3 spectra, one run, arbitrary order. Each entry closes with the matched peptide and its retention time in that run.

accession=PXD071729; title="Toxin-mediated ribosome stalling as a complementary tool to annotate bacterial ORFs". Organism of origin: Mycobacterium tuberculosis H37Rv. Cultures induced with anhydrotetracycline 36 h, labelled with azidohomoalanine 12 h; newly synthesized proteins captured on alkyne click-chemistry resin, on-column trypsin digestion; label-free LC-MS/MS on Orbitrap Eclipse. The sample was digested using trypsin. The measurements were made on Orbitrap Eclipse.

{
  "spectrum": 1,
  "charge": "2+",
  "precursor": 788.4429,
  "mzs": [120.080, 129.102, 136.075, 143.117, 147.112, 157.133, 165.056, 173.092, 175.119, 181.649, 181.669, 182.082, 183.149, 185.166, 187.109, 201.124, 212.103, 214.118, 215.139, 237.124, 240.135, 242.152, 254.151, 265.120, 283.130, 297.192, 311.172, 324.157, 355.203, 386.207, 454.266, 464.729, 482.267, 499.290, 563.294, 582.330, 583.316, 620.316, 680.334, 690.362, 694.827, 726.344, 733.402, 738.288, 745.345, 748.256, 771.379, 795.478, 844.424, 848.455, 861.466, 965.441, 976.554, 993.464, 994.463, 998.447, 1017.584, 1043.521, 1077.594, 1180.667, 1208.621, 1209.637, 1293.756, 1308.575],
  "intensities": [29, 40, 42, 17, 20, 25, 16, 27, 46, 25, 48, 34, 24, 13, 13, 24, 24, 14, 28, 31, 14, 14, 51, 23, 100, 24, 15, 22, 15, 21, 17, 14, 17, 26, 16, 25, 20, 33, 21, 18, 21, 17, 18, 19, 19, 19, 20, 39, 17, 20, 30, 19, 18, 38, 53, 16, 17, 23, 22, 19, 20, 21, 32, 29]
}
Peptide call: ATVNLTKPIANGLTY (secure)
Peak identities: 182.082 = y1; 283.130 = y2; 848.455 = y8; 976.554 = y9; 1077.594 = y10; 173.092 = b2; 386.207 = b4; 499.290 = b5; 1180.667 = b12; 1293.756 = b13; 265.120 = y2-H2O; 733.402 = y7-H2O; 254.151 = b3-H2O; 482.267 = b5-NH3; 582.330 = b6-H2O; 583.316 = b6-NH3; 136.075 = immonium Y
Recorded at 87.5 min

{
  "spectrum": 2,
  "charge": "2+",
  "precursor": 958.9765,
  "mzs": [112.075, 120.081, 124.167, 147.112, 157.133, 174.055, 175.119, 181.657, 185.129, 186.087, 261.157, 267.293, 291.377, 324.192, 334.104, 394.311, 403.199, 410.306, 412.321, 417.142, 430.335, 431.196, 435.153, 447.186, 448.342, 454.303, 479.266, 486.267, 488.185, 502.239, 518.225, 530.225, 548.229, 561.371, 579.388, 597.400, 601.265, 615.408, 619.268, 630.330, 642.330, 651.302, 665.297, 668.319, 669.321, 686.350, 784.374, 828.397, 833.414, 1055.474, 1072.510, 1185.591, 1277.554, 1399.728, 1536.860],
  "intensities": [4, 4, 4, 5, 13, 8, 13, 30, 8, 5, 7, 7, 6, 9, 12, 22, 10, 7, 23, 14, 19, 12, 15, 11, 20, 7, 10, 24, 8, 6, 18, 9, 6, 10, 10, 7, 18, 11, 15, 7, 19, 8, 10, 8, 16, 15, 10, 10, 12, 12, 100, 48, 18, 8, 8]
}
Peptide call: ALW[Dioxidation]DTILPFADYAFNK (probable)
Peak identities: 147.112 = y1; 261.157 = y2; 479.266 = y4; 642.330 = y5; 828.397 = y7; 1072.510 = y9; 1185.591 = y10; 1399.728 = y12; 185.129 = b2; 403.199 = b3; 518.225 = b4; 619.268 = b5; 1055.474 = y9-NH3; 601.265 = b5-H2O; 157.133 = a2; 334.104 = internal-W[Dioxidation]D; 417.142 = internal-W[Dioxidation]DT-H2O; 431.196 = internal-PFAD; 435.153 = internal-W[Dioxidation]DT; 447.186 = internal-LW[Dioxidation]D; 665.297 = internal-PFADYA; 120.081 = immonium F
Recorded at 116.2 min

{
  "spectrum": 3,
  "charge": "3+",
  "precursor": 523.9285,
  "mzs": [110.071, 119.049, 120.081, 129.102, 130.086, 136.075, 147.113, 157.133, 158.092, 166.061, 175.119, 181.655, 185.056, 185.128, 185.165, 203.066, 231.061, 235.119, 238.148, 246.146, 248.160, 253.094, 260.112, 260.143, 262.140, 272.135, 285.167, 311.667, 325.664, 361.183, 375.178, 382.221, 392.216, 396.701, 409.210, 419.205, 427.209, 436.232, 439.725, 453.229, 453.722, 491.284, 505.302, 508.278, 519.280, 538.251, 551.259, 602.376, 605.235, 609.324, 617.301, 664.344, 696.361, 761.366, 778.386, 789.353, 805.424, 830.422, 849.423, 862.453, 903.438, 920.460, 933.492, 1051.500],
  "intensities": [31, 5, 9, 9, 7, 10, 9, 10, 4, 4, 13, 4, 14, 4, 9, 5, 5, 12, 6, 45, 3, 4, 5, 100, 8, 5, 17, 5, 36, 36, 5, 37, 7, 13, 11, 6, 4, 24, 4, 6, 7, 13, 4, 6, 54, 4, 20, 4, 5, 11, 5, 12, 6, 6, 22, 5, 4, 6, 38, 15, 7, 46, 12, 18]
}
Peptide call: RGAPHMAANLDFNR (secure)
Peak identities: 175.119 = y1; 436.232 = y3; 551.259 = y4; 664.344 = y5; 778.386 = y6; 849.423 = y7; 920.460 = y8; 1051.500 = y9; 285.167 = b3; 382.221 = b4; 519.280 = b5; 260.143 = b5++; 325.664 = b6++; 361.183 = b7++; 396.701 = b8++; 453.722 = b9++; 158.092 = y1-NH3; 272.135 = y2-NH3; 419.205 = y3-NH3; 761.366 = y6-NH3; 903.438 = y8-NH3; 491.284 = a5; 235.119 = internal-PH; 110.071 = immonium H; 120.081 = immonium F
Recorded at 57.6 min